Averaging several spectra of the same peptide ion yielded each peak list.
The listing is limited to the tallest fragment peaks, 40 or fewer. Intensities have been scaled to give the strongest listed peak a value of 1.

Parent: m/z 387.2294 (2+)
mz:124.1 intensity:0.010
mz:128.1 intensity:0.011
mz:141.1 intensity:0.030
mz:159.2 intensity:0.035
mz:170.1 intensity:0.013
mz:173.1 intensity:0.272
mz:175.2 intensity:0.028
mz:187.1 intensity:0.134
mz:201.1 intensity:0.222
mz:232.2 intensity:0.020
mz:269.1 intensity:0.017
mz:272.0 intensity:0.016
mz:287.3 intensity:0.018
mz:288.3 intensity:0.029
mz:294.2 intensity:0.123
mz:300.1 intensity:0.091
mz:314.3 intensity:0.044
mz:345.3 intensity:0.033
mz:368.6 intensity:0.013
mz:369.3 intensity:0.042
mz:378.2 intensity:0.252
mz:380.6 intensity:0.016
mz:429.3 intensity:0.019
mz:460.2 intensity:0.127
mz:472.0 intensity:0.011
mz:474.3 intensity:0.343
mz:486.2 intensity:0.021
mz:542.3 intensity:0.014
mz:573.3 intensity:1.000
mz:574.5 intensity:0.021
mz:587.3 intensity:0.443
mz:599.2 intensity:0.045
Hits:
1. SILDIGR (confidence 98%)
Modifications: none
Formula: C33H60N10O11
Explained intensity: 57%
Organism: Schizosaccharomyces pombe
Ion assignments: y1 at 175.2 | y2 at 232.2 | y3 at 345.3 | y4 at 460.2 | y5 at 573.3 | b2 at 201.1 | b3 at 314.3 | b4 at 429.3 | a2 at 173.1 | p-H2O 2+ at 378.2

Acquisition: Source organism: Schizosaccharomyces pombe. Fragmentation type: CID. Fragment tolerance: 0.5 m/z.